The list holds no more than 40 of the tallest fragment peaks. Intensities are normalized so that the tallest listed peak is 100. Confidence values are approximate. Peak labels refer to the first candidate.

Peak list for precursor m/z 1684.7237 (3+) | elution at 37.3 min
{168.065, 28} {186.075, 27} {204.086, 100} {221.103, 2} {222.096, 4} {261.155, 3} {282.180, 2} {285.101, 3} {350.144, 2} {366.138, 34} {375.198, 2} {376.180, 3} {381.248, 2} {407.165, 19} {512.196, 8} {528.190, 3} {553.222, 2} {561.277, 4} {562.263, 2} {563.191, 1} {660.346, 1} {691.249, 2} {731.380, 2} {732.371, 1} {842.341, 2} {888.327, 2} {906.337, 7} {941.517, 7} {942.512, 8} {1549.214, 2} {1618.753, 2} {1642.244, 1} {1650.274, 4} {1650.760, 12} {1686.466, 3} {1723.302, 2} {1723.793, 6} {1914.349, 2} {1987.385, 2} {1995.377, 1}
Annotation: -
Interpretation: unidentified

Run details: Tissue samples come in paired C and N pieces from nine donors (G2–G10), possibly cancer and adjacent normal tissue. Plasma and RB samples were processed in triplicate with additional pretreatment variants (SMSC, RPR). Proteins were subjected to digestion with trypsin. Method used for fragmentation: HCD.